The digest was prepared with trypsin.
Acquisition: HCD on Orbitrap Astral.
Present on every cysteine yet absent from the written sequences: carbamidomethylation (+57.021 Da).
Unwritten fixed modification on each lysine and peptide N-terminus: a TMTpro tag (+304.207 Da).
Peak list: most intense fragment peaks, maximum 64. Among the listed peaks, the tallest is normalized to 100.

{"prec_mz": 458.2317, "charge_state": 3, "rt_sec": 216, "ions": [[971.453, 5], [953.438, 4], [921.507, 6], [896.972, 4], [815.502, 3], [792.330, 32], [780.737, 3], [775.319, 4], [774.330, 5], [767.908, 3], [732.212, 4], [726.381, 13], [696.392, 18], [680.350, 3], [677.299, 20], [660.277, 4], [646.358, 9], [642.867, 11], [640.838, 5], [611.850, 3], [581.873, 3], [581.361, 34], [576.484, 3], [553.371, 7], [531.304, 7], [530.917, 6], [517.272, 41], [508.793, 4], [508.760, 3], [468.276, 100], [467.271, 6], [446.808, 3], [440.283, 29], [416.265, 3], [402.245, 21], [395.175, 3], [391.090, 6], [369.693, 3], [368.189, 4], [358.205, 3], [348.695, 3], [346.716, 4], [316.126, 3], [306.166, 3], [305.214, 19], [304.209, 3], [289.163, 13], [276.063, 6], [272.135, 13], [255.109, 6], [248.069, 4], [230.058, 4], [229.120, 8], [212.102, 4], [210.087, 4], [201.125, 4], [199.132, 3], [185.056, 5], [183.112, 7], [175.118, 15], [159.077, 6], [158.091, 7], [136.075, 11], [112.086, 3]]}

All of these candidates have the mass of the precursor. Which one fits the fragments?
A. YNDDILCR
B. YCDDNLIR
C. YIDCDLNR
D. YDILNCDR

C

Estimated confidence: 0.99
Fragment matches: y1 175.118, y2 289.163, y3 402.245, y4 517.272, y5 677.299, y6 792.330, b1 468.276, b2 581.361, b3 696.392, b5 971.453, y1-NH3 158.091, y2-NH3 272.135, y5-NH3 660.277, y6-H2O 774.330, b5-H2O 953.438, a1 440.283, a2 553.371, int ID-CO 201.125, int ID 229.120, int DC-CO 248.069, int DC 276.063, int DCD 391.090, immonium R-NH3 112.086, immonium Y 136.075, whole tag 305.214